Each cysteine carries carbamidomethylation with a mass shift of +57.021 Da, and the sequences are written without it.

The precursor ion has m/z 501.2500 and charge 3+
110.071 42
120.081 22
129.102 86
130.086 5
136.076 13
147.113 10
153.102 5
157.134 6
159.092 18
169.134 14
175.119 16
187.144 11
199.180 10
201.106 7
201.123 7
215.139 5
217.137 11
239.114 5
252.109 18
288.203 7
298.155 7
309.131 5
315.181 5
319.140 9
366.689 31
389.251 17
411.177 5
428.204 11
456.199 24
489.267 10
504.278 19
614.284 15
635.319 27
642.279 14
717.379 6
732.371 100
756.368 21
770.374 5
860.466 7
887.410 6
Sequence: HNGFWKPMDTLR, near certain, 99%
Mods: none
Formula: C68H100N20O17S
Monoisotopic mass: 1500.7296 Da
Matched intensity: 65%
Bonds covered: 10 of 11
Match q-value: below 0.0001
Measured neutral mass: 1500.728 Da
Order taken from the database: H1-N2
Fragment ions: y1 175.12, y2 288.20, y3 389.25, y4 504.28, y5 635.32, y6 732.37, y6²⁺ 366.69, y7 860.47, b2 252.11, b3 309.13, b4 456.20, b5 642.28, b6 770.37, a4 428.20, a5 614.28, internal TL-CO 187.14, internal TL 215.14, internal WK 315.18, internal NGF 319.14, imm(H) 110.07, imm(F) 120.08, imm(W) 159.09

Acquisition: Organisms in this study: Sulfurospirillum multivorans and Sulfurospirillum cavolei NBRC 109482. The proteins underwent trypsin digestion. These are HCD spectra acquired on Orbitrap Fusion.